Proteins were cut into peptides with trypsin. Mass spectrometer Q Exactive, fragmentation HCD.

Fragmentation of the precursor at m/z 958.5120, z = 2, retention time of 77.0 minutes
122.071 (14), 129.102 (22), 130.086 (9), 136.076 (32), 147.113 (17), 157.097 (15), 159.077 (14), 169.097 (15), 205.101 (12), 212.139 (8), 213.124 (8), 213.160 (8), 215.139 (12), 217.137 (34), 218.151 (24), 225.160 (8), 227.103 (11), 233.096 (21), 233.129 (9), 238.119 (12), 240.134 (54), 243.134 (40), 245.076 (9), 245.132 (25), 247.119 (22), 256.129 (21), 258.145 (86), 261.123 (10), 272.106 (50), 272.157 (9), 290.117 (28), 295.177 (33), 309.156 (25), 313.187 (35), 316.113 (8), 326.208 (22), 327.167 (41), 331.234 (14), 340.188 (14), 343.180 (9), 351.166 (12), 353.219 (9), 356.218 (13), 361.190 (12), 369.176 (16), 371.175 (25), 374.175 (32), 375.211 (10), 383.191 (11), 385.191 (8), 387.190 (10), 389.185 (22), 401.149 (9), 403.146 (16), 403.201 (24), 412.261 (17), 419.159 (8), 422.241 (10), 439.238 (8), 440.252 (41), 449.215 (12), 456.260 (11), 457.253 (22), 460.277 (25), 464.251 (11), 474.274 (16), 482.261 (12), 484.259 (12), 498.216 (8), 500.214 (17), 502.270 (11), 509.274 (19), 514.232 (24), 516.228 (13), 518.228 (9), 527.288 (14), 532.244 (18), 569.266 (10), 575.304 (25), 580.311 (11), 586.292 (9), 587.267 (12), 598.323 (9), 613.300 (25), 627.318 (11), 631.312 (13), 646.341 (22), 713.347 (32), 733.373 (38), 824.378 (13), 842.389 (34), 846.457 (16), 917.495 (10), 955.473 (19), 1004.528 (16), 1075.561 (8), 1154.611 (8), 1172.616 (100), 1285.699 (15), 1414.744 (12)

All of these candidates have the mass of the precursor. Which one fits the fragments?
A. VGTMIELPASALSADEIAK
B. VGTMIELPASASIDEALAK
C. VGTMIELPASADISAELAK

A, that is, VGTMIELPASALSADEIAK.

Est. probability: 0.99
Peak annotations: [(129.102, "a2"), (130.086, "y1-NH3"), (147.113, "y1"), (157.097, "b2"), (218.151, "y2"), (238.119, "internal-PAS-H2O"), (240.134, "b3-H2O"), (256.129, "internal-PAS"), (258.145, "b3"), (272.106, "internal-GTM-H2O"), (290.117, "internal-GTM"), (316.113, "internal-ADE"), (327.167, "internal-PASA"), (331.234, "y3"), (340.188, "internal-ELP"), (356.218, "internal-IEL"), (361.190, "a4"), (371.175, "b4-H2O"), (374.175, "internal-MIE"), (387.190, "internal-LSAD"), (389.185, "b4"), (403.146, "internal-SADE"), (403.201, "internal-GTMI"), (440.252, "internal-PASAL"), (460.277, "y4"), (474.274, "a5"), (484.259, "b5-H2O"), (502.270, "b5"), (575.304, "y5"), (613.300, "b6-H2O"), (631.312, "b6"), (646.341, "y6"), (733.373, "y7"), (846.457, "y8"), (917.495, "y9"), (1004.528, "y10"), (1075.561, "y11"), (1154.611, "y12-H2O"), (1172.616, "y12"), (1285.699, "y13"), (1414.744, "y14")]